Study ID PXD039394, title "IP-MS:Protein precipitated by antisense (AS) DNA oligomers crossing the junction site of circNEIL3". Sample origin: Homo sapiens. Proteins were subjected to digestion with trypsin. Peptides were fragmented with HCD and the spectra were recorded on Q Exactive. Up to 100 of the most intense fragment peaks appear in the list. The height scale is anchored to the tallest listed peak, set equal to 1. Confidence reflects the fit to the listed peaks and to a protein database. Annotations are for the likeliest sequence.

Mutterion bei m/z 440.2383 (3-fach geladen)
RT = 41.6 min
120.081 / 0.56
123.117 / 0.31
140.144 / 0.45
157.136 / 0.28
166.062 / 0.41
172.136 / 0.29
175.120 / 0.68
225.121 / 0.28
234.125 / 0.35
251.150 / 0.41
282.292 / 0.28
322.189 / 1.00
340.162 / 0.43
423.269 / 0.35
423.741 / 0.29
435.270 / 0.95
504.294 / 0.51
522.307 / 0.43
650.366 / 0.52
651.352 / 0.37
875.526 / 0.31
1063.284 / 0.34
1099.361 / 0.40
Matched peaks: 120.081 imm F; 175.120 y1; 251.150 b2; 322.189 b3; 435.270 y3; 504.294 b5-H2O; 522.307 b5; 650.366 y5
Likeliest peptide: LHATVM(ox)NTLFR, 0.99
PTMs: oxidation on M6
Formula: C58H95N17O16S
Monoisotopic mass: 1317.6863 Da
Precursor mass error: +5.1 ppm
Share of listed intensity explained: 50%
Bond coverage: 6 of 10
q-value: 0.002
Protein: Activating signal cointegrator 1 complex subunit 1 (ASCC1, Q8N9N2)
Protein's organism: Homo sapiens